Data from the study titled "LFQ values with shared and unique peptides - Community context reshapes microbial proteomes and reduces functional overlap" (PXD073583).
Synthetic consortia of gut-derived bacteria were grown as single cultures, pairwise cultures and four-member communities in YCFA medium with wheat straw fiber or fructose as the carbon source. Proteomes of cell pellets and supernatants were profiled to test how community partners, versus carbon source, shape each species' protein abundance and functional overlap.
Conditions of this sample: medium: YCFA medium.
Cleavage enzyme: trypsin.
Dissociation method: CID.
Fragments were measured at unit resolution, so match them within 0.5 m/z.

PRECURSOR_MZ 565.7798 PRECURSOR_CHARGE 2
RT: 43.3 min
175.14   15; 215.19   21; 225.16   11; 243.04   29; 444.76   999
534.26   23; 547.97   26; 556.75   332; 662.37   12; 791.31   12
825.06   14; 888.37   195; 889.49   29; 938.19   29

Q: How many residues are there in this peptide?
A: Residues: 9.

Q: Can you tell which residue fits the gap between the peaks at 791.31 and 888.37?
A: Between the peaks lies a gap of 97.06, matching proline (P), for which the residue mass is 97.05.

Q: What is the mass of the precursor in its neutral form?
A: Neutral mass: 1129.545 Da; formula: (m/z − 1.00728) × 2.

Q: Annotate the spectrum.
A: 175.14 = y1; 534.26 = y4; 791.31 = y6; 888.37 = y7; 444.76 = y7^2; 243.04 = b2; 225.16 = b2-H2O; 215.19 = a2; 556.75 = precursor-H2O^2; 889.49 = y7+i

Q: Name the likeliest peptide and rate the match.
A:
  EIPEQDMIR, 0.99

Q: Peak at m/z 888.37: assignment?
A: The identity of the m/z 888.37 peak is y7: the last 7 residues (PEQDMIR), charge 1+.

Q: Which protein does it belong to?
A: Polyribonucleotide nucleotidyltransferase (pnp, A0A1M6CEG3, Butyrivibrio fibrisolvens), residues 193 to 201.